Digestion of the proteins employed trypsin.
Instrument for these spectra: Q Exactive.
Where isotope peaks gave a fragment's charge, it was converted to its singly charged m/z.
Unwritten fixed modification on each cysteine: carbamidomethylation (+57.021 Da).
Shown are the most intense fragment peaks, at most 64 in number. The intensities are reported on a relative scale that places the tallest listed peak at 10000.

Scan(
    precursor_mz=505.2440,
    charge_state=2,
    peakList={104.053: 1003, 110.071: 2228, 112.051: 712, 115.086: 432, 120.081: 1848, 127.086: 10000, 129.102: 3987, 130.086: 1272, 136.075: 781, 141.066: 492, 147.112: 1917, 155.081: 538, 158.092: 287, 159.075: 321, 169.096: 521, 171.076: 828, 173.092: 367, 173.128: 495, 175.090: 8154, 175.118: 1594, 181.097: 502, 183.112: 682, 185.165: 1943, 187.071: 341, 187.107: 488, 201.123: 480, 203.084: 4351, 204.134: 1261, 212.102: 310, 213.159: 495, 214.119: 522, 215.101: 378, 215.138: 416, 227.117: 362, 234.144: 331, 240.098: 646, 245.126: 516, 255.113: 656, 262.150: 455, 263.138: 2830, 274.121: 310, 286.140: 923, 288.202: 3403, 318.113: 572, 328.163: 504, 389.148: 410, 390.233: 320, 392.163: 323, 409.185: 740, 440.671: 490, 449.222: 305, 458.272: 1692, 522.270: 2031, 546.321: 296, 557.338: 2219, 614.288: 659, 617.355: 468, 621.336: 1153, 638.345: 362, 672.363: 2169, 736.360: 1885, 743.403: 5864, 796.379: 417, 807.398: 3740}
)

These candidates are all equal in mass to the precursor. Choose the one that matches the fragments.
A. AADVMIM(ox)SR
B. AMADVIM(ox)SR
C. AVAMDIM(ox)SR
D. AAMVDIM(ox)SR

The answer is B. b and y ions matched: 4 for A, 10 for B, 4 for C and 6 for D.

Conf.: confident
Ion assignments: 104.05 is M immonium; 158.09 is y1-NH3; 175.09 is a2; 175.12 is y1; 203.08 is b2; 245.13 is y2-NH3; 262.15 is y2; 274.12 is b3; 286.14 is internal ADV; 318.11 is internal MAD; 389.15 is b4; 409.19 is y3; 458.27 is y4-CH4SO; 522.27 is y4; 557.34 is y5-CH4SO; 621.34 is y5; 672.36 is y6-CH4SO; 736.36 is y6; 743.40 is y7-CH4SO; 807.40 is y7